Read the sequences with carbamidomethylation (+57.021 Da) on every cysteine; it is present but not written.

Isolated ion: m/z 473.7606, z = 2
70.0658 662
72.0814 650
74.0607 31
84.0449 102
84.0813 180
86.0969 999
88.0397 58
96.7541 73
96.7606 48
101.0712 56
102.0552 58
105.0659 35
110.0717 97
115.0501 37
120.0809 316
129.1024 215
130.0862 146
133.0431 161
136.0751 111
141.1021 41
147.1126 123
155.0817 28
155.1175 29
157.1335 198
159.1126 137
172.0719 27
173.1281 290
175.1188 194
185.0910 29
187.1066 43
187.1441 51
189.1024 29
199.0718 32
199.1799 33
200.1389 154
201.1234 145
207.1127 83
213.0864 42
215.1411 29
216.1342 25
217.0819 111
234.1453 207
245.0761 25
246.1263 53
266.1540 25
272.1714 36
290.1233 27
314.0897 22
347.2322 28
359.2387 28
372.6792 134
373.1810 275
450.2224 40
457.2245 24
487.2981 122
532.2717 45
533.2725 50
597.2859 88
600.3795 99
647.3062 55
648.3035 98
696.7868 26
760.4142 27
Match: VSCLQALR
Match confidence: fairly high, 95%
PTMs: only the fixed ones; Formula: C39H71N13O12S; Precursor error: +0.1 ppm; Protein: Protein kinase domain-containing protein (TRIADDRAFT_49758, B3RID6); Protein positions: 261-268; Observed mass: 945.507 Da
Matched peaks:
70.0658 662 unknown
72.0814 650 immonium V
74.0607 31 unknown
84.0449 102 immonium Q-NH3
84.0813 180 unknown
86.0969 999 immonium L/I
88.0397 58 unknown
96.7541 73 unknown
96.7606 48 unknown
101.0712 56 immonium Q
102.0552 58 unknown
105.0659 35 unknown
110.0717 97 unknown
115.0501 37 unknown
120.0809 316 unknown
129.1024 215 unknown
130.0862 146 unknown
133.0431 161 immonium C(cam)
136.0751 111 unknown
141.1021 41 unknown
147.1126 123 unknown
155.0817 28 unknown
155.1175 29 unknown
157.1335 198 unknown
159.1126 137 a2
172.0719 27 unknown
173.1281 290 unknown
175.1188 194 y1
185.0910 29 unknown
187.1066 43 b2
187.1441 51 unknown
189.1024 29 unknown
199.0718 32 unknown
199.1799 33 unknown
200.1389 154 unknown
201.1234 145 unknown
207.1127 83 unknown
213.0864 42 unknown
215.1411 29 unknown
216.1342 25 unknown
217.0819 111 unknown
234.1453 207 unknown
245.0761 25 unknown
246.1263 53 unknown
266.1540 25 unknown
272.1714 36 unknown
290.1233 27 unknown
314.0897 22 unknown
347.2322 28 unknown
359.2387 28 y3
372.6792 134 unknown
373.1810 275 unknown
450.2224 40 unknown
457.2245 24 unknown
487.2981 122 y4
532.2717 45 unknown
533.2725 50 unknown
597.2859 88 unknown
600.3795 99 y5
647.3062 55 unknown
648.3035 98 unknown
696.7868 26 unknown
760.4142 27 y6

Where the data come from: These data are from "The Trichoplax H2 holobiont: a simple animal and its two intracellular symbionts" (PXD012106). The analysed material came from Trichoplax sp. H2. Conditions of this sample: material: whole animals. For digestion, trypsin was used. How were the spectra acquired? On Q Exactive, using HCD.